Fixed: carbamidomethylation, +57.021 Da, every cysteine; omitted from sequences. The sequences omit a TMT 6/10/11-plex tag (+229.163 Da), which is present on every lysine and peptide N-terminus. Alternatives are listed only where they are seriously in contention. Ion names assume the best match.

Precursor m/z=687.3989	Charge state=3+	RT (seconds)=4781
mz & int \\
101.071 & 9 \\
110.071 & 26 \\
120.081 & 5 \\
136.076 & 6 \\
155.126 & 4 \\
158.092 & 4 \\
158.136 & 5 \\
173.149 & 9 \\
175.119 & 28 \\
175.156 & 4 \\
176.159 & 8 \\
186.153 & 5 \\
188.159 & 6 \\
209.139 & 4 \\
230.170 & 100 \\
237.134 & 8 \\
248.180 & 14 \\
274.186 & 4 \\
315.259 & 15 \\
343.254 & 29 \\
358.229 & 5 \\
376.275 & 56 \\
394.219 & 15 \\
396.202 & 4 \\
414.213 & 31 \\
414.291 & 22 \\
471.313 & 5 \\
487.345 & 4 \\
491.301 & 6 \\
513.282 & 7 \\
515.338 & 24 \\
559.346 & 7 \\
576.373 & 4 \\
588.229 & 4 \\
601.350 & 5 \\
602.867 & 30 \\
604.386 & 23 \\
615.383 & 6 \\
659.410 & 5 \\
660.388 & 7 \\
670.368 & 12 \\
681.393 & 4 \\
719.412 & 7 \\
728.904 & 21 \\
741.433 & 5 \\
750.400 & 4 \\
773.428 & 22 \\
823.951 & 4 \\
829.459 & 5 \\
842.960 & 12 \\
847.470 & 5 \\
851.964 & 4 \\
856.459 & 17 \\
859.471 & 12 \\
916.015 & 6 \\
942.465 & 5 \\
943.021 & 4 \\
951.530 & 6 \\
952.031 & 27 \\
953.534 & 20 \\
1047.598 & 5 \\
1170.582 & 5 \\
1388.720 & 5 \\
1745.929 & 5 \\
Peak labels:
| m/z | ion |
|---|---|
| 101.071 | immonium Q |
| 230.170 | tag ion |
| 315.259 | a1 |
| 343.254 | b1 |
| 376.275 | y1 |
| 414.291 | b2 |
| 487.345 | a3 |
| 491.301 | y2 |
| 515.338 | b3 |
| 601.350 | internal DKQ |
| 602.867 | y6++ |
| 604.386 | y3 |
| 681.393 | precursor-H2O+++ |
| 719.412 | y4 |
| 728.904 | b9++ |
| 741.433 | b5 |
| 773.428 | y9++ |
| 823.951 | y10++ |
| 829.459 | y5-H2O |
| 842.960 | b11++ |
| 847.470 | y5 |
| 856.459 | b6 |
| 859.471 | y11++ |
| 942.465 | internal PEDKQD |
Peptide call: LATPEDKQDIDK
Reliability: 0.99
Molecular formula: C82[13C]12H157N18[15N]3O29
Theoretical neutral mass: 2059.1770 Da
Bonds covered: 10 of 11
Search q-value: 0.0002
Source protein: Septin-5 (Septin5, Q9Z2Q6)
Species: Mus musculus
Measured neutral mass: 2059.175 Da

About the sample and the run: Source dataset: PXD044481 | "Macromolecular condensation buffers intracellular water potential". In terms of species, the sample is from Mus musculus. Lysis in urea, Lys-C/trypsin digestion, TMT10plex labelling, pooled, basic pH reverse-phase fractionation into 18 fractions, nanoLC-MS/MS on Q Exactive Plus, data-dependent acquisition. Sample conditions: material: primary lung fibroblasts; tmt channels: control, hypoosmotic, hyperosmotic, low temperature, high temperature (duplicates) mixed in one run. Digestion was done with trypsin. Precursor fragmentation: HCD.